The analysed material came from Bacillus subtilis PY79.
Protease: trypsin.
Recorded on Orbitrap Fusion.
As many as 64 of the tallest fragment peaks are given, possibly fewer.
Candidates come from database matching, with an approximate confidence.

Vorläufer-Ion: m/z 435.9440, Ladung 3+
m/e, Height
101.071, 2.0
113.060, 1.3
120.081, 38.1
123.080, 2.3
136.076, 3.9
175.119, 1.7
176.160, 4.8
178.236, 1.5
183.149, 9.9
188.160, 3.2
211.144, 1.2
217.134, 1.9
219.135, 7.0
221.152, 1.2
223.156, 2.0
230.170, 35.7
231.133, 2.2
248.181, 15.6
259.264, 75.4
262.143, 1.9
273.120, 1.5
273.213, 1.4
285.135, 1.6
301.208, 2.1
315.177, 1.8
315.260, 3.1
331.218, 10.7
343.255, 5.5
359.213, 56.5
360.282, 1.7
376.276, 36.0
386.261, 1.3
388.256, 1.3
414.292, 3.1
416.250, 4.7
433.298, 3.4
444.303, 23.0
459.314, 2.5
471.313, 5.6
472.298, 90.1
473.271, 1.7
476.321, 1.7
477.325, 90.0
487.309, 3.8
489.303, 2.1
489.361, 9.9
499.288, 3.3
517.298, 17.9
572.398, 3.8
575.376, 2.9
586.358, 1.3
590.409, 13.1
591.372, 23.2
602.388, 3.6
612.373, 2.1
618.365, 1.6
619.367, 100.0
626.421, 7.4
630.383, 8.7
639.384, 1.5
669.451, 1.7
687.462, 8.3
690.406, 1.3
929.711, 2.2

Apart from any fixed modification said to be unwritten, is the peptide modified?
Yes - a TMT 6/10/11-plex tag on the N-terminus and a TMT 6/10/11-plex tag on K7.

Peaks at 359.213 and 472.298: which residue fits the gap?
The gap comes to 113.085. The residue that fits is leucine or isoleucine (L/I), residue mass 113.084.

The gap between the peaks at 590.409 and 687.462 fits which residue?
The spacing of 97.053 matches proline (P), whose residue mass is 97.053.

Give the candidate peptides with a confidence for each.
(+229.16)-EIFPITK(+229.16)
Conf.: 0.99

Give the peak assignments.
120.081 Imm-F; 183.149 PI-CO internal; 211.144 PI internal; 230.170 tag ion; 331.218 a1; 359.213 b1; 376.276 y1; 444.303 a2; 459.314 y2-H2O; 472.298 b2; 477.325 y2; 572.398 y3-H2O; 590.409 y3; 591.372 a3; 619.367 b3; 669.451 y4-H2O; 687.462 y4

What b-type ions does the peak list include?
b1, b2 and b3.

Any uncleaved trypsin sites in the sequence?
Count: 0.

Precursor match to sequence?
The expected m/z is 435.9443, making the error -0.6 ppm.

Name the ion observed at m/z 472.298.
m/z 472.298 is labelled b2, which refers to the first 2 residues (EI), charge 1+.